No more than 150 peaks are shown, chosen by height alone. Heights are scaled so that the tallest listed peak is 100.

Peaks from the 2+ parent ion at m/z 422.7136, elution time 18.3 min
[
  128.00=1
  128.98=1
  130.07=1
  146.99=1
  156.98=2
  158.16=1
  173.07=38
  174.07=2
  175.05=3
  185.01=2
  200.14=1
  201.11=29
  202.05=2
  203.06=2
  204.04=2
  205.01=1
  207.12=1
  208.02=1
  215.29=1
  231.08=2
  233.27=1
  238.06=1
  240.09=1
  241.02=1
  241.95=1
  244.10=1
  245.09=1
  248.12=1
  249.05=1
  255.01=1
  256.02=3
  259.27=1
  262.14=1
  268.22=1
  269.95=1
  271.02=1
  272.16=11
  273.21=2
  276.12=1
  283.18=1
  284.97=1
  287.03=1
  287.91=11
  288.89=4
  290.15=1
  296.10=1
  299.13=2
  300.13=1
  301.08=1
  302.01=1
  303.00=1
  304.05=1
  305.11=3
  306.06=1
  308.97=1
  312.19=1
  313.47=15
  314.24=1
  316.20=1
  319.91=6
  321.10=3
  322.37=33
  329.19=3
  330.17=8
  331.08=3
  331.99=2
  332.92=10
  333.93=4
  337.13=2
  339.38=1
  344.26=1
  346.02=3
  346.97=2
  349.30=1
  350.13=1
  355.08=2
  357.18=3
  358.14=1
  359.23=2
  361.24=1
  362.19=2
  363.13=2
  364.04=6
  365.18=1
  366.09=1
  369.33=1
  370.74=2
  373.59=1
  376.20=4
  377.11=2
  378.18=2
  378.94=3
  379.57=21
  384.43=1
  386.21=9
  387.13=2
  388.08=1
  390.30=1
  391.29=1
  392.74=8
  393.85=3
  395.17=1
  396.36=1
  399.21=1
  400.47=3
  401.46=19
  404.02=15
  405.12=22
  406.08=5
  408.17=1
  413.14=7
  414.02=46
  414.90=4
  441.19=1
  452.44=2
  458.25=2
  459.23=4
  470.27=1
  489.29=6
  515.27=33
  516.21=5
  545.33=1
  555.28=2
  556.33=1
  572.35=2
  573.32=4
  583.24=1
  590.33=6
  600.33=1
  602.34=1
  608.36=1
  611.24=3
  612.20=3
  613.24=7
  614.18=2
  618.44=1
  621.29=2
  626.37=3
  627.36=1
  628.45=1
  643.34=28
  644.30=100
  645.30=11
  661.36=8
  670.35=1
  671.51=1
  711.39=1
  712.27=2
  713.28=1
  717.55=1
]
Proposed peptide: SLQ(+0.98)ENPR
Probability correct: 95%
Monoisotopic mass: 843.4086 Da
Precursor error: +4.7 ppm
Share of listed intensity explained: 43%
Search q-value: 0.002
Protein: Uncharacterized protein (BAE27_15790, A0A1E7YXA0)
Position in protein: 44-50
Fragment matches: 175.05 y1, 272.16 y2, 386.21 y3, 515.27 y4, 644.30 y5, 201.11 b2, 330.17 b3, 459.23 b4, 573.32 b5, 626.37 y5-H2O, 173.07 a2, 414.02 parent-H2O++, 387.13 y3 iso1, 516.21 y4 iso1, 627.36 y5-H2O iso1, 645.30 y5 iso1

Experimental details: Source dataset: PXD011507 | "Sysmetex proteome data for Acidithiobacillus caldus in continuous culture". The sample originates from Acidithiobacillus caldus. Recorded for this sample: strain: DSM 8584; genome: GCF_000175575.2; setting: axenic continuous culture, 38 °C; medium: Mackintosh basal salt medium with 5 mM potassium tetrathionate, pH 2.0. Enzyme: trypsin. The spectra come from LTQ Orbitrap Elite, and fragmentation was by CID. Fragment masses are of low resolution, good to about 0.5 m/z.